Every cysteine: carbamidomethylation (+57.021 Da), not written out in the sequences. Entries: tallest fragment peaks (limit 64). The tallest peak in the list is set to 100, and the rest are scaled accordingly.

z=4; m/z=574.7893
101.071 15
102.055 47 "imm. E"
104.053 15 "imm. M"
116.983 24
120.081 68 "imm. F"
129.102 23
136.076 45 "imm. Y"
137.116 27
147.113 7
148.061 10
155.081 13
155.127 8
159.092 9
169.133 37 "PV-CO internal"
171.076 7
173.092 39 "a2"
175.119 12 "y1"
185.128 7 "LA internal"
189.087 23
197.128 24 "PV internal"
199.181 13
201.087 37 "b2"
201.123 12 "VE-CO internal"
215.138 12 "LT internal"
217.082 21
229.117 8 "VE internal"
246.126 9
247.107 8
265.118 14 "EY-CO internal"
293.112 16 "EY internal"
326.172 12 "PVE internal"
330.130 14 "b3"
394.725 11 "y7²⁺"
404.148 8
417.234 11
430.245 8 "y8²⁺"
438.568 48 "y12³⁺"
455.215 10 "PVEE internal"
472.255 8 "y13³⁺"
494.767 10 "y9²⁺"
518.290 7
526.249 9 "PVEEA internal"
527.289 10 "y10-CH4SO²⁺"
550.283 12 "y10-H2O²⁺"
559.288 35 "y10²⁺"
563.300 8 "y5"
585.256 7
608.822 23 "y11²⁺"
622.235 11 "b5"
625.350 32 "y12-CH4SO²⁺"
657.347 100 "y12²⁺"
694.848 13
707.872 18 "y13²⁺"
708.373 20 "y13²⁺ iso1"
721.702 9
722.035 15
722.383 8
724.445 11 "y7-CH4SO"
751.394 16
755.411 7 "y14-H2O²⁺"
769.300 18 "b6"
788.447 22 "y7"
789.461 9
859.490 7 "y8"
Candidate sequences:
1. AEEYEFLTPVEEAPKGM[Oxidation]LAR: near certain
Modified residues: oxidation on M17; Calculated monoisotopic mass: 2295.1093 Da; Error: +8.2 ppm; Explained intensity: 73%; Protein match: Rho GDP-dissociation inhibitor 1 (ARHGDIA, P52565); Organism: Homo sapiens; Measured neutral mass: 2295.128 Da; Order not shown by the fragments: A1-E2, Y4-E5, P14-K15, G16-A19

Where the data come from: The sample was prepared from Homo sapiens. Recorded for this sample: material: breast tumour tissue (FFPE) spiked with super-SILAC mix. Proteins were proteolysed with trypsin. Peptides were fragmented with HCD.